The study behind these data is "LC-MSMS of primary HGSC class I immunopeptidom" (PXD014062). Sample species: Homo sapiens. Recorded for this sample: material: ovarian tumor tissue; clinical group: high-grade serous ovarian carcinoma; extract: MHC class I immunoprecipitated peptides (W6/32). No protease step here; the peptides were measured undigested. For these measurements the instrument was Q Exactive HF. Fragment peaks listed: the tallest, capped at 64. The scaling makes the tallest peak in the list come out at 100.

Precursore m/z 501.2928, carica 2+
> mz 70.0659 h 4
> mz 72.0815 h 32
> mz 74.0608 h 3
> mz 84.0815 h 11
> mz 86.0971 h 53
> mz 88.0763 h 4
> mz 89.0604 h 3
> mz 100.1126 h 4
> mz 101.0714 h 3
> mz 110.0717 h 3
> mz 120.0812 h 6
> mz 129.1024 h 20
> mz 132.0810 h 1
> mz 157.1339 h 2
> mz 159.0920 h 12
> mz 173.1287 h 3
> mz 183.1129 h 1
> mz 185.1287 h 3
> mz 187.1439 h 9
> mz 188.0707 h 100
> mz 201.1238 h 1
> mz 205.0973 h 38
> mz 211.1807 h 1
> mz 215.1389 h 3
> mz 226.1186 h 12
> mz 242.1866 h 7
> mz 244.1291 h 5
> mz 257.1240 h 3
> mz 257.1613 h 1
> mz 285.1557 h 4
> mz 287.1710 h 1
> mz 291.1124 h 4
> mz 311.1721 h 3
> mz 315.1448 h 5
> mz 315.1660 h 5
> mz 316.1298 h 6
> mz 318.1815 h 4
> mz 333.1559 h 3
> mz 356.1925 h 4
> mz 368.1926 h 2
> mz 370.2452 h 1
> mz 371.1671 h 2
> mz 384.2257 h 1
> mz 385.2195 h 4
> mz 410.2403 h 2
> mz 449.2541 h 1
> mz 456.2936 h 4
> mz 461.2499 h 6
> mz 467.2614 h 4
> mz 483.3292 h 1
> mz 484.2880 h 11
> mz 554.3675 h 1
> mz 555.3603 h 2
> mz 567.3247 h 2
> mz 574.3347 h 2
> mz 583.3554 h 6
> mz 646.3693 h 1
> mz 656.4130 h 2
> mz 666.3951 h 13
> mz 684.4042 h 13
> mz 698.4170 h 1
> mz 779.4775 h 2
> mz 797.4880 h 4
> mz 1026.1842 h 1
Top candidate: KAGQVVTIW
Est. probability: 0.99
Modified residues: none | Intensity explained: 53% | Bond coverage: 6 of 8 | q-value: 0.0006 | Observed mass: 1000.571 Da
Peak labels:
205.0973: y(1)
318.1815: y(2)
257.1613: b(3)
385.2195: b(4)
484.2880: b(5)
583.3554: b(6)
684.4042: b(7)
797.4880: b(8)
183.1129: b(2)-NH3
368.1926: b(4)-NH3
467.2614: b(5)-NH3
666.3951: b(7)-H2O
779.4775: b(8)-H2O
456.2936: a(5)
555.3603: a(6)
656.4130: a(7)
173.1287: int VT-CO
187.1439: int TI-CO
201.1238: int VT
215.1389: int TI
257.1240: int AGQ
285.1557: int GQV
356.1925: int AGQV
384.2257: int GQVV
72.0815: Imm-V
74.0608: Imm-T
84.0815: Imm-K-NH3
86.0971: Imm-L/I
101.0714: Imm-Q
159.0920: Imm-W